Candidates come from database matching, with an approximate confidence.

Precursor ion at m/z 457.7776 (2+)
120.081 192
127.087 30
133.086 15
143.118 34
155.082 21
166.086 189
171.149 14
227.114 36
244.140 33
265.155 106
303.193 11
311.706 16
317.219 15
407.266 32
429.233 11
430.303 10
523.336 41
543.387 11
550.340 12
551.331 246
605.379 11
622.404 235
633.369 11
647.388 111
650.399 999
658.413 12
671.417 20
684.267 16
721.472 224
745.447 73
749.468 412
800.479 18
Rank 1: SRPPLVVF - very strong, 98%
Formula: C44H71N11O10 | Precursor error: +2.3 ppm | Intensity explained: 86% | Backbone bonds with an ion: 4 of 7 | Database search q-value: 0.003 | Source protein: Transmembrane protein 248 (TMEM248, Q9NWD8) | Protein's organism: Homo sapiens | Observed mass: 913.541 Da | Order not fixed by the main ion series: S1-R2, P3-L5
Fragment annotation: 120.081 [imm F], 166.086 [y1], 227.114 [b2-NH3], 244.140 [b2], 265.155 [y2], 407.266 [internal-PPLV], 523.336 [a5], 551.331 [b5], 622.404 [a6], 633.369 [b6-NH3], 650.399 [b6], 671.417 [y6], 721.472 [a7], 749.468 [b7]

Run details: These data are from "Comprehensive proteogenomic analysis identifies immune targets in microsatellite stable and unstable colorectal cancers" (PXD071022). Origin (species): Homo sapiens. Sample conditions: material: primary tumor tissue (colon); clinical group: colorectal adenocarcinoma; extract: HLA class I peptides (W6/32 immunoprecipitation). Protease treatment was omitted before the peptides were measured. The peptides were measured on Orbitrap Ascend.